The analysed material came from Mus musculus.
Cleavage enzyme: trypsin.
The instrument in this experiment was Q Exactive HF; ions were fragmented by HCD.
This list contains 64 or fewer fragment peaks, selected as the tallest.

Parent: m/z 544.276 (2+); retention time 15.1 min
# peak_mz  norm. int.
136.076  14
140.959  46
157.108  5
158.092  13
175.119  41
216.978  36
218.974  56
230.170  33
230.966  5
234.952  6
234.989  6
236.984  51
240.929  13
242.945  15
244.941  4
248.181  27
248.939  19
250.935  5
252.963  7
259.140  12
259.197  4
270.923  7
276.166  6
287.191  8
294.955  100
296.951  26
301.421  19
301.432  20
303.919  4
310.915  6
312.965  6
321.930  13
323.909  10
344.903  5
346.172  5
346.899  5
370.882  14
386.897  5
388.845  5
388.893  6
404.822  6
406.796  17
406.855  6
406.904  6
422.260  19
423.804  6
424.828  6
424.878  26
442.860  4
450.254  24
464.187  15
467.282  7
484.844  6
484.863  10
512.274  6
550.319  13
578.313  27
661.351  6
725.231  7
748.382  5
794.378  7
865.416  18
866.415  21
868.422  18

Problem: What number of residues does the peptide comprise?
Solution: A total of 7 residues.

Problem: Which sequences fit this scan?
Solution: (tmt)-GYQM(ox)STR, probability 0.95

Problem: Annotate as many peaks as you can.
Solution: 136.076 (Imm-Y) | 157.108 (y(1)-18) | 158.092 (y(1)-17) | 175.119 (y(1)) | 230.170 (cleaved tag) | 259.140 (y(2)-17) | 259.197 (a(1)) | 276.166 (y(2)) | 287.191 (b(1)) | 346.172 (y(3)-17) | 422.260 (a(2)) | 450.254 (b(2)) | 512.274 (p-64^2) | 550.319 (a(3)) | 578.313 (b(3)) | 661.351 (b(4)-64) | 748.382 (b(5)-64)

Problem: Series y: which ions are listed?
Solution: y1 and y2.